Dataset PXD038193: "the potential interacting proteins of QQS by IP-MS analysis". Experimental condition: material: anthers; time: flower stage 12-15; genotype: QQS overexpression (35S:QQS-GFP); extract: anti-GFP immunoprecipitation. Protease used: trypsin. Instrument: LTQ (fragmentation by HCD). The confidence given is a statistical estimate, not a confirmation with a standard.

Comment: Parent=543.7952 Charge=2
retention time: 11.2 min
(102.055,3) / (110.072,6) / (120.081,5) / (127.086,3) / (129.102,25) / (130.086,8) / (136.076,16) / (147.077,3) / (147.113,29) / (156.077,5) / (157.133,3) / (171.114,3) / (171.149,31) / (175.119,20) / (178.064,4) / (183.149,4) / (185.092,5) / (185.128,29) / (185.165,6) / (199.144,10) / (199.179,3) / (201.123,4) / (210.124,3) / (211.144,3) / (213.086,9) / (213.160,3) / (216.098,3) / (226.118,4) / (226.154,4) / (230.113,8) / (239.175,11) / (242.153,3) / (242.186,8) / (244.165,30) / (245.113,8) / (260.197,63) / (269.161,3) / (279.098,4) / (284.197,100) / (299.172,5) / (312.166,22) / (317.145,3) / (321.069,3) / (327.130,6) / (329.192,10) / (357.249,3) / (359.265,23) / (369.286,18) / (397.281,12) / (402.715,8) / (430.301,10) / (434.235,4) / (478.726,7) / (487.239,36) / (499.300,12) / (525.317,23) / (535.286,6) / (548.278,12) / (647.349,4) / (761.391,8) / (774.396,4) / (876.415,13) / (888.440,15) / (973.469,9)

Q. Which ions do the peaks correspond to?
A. y1+ +K (147.11), y2+ +P (244.17), y3+ +L (357.25), y7+ (774.40), y8+ +N (888.44), b2+ +VV (199.14), y1-H2O+ (129.10), y1-NH3+ (130.09), y2-H2O+ (226.15), a2+ (171.15), imm. E (102.06)

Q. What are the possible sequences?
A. VVNENSSLPK (99%)